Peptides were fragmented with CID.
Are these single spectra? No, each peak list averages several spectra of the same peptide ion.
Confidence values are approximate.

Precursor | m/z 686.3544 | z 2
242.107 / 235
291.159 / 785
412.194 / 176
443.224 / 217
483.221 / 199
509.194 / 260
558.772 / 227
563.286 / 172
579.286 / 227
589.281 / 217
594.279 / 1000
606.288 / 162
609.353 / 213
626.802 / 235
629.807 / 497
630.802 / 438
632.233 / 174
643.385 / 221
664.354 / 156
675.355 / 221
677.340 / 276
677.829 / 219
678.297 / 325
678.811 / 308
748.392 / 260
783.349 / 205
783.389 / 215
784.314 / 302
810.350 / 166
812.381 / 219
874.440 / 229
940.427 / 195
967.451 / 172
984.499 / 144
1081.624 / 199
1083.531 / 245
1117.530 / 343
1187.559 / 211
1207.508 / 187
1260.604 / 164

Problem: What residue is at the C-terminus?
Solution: That is lysine (K).

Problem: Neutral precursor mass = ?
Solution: The value is 1370.694 Da, the product of (m/z − 1.00728) and 2.

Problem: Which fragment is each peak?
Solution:
291.159	y3
443.224	y8^2
558.772	y11^2
594.279	y12^2
606.288	b7-H2O
629.807	y13^2
677.340	y6
677.829	prec-NH3^2
748.392	y7
1187.559	y12

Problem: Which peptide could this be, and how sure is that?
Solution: {"IAASSGHASWISGK": 0.99}

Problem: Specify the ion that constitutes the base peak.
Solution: Peak m/z 594.279 -> y12^2: the last 12 residues (ASSGHASWISGK), charge 2+.

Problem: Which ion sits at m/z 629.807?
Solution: At m/z 629.807: y13^2, corresponding to the last 13 residues (AASSGHASWISGK), charge 2+.

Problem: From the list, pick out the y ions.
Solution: y3, y6, y7, y8, y11, y12 and y13.